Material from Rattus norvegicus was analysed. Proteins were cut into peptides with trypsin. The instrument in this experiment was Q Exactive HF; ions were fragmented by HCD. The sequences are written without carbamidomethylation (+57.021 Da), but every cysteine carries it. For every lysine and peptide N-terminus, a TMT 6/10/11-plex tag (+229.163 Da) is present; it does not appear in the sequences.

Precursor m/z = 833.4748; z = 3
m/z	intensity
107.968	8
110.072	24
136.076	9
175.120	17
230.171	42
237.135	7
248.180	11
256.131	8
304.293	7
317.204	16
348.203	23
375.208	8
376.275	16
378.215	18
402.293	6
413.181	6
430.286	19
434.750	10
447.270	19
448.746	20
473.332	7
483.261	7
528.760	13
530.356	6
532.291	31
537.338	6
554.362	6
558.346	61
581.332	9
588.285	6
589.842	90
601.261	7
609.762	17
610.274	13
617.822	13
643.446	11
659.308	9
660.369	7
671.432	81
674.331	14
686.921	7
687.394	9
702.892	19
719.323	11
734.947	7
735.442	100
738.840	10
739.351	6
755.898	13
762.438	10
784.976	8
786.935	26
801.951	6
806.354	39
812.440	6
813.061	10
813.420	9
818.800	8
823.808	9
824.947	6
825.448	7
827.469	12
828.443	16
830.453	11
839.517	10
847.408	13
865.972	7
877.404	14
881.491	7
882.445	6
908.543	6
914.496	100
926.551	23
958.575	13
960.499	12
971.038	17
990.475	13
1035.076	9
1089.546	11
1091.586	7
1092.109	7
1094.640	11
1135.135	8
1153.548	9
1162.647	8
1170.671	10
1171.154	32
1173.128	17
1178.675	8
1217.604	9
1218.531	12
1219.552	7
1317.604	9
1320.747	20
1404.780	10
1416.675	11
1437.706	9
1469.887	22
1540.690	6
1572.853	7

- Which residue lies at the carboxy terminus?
  Lysine, written K.

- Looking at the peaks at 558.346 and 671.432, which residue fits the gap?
  The difference is 113.086, which corresponds to leucine or isoleucine (L/I), residue mass 113.084.

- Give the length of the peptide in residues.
  The peptide is 19 residues long.

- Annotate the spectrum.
  376.275	y1 +K
447.270	y5++
1178.675	y8 +PST
589.842	y8++
1404.780	y10 +PE
702.892	y10++
1572.853	y12 +PA
786.935	y12++
830.453	y13++ +S
865.972	y14++ +A
914.496	y15++ +P
971.038	y16++ +L
1035.076	y17++ +Q
317.204	b1 +S
430.286	b2 +L
558.346	b3 +Q
671.432	b4 +L
839.517	b6 +PA
926.551	b7 +S
1094.640	b9 +PA
1320.747	b11 +PE
881.491	b15++
581.332	y8-NH3++
908.543	b7-H2O
402.293	a2
530.356	a3
827.469	prec-H2O+++
256.131	int(PAS)
136.076	Imm-Y
230.171	tag ion

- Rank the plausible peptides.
  SLQLPASPAPEPSTRPTYK [99%]
Probably mixed in: ENDMSPSNNVVPIHVPPTTENKPK (4+, m/z 833.71): y2 473.332, b3 588.285, b4 719.323, b5 806.354, b9 1218.531, b10 1317.604, b11 1416.675